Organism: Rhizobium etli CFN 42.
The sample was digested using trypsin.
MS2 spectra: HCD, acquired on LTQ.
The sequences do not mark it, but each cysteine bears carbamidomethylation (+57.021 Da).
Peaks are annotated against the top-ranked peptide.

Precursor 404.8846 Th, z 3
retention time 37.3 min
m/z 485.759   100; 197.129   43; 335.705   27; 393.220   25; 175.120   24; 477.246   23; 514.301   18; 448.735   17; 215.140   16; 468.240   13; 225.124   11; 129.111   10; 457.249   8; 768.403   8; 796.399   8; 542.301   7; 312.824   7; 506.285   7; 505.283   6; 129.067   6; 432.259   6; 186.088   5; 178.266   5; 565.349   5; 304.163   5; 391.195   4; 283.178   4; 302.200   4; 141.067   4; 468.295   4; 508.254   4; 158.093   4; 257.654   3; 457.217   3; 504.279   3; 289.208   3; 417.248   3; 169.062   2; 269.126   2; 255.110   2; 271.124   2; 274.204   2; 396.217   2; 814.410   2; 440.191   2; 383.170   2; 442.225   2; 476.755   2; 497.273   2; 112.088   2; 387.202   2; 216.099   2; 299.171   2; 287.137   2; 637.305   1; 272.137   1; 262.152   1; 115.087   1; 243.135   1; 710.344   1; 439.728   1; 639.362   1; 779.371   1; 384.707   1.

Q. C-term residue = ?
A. R = arginine.

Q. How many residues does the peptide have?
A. The peptide has 10 residues.

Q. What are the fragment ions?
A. 175.12 = y1 +R | 304.16 = y2 +E | 417.25 = y3 +I | 514.30 = y4 +P | 257.65 = y4++ | 335.71 = y5++ +R | 393.22 = y6++ +D | 457.25 = y7++ +Q | 485.76 = y8++ +G | 542.30 = y9++ +L | 243.14 = b2 +EL | 796.40 = b7 | 158.09 = y1-NH3 | 287.14 = y2-NH3 | 497.27 = y4-NH3 | 768.40 = y6-NH3 | 384.71 = y6-NH3++ | 448.74 = y7-NH3++ | 476.76 = y8-H2O++ | 477.25 = y8-NH3++ | 225.12 = b2-H2O | 779.37 = b7-NH3 | 215.14 = a2 | 186.09 = internal GQ | 272.14 = internal DR | 299.17 = internal LGQ | 457.22 = internal GQDR | 112.09 = Imm-R-NH3

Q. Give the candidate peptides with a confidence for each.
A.
- ELGQDRPIER (high, 99%)

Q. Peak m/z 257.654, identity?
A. The ion y4++ gives the peak at m/z 257.654; it corresponds to the last 4 residues (PIER), charge 2+.

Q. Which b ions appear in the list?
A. b2 and b7.

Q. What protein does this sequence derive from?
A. Acetolactate synthase small subunit (ilvH, Q2K6H8), residues 104 to 113.

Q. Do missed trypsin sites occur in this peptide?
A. It has none.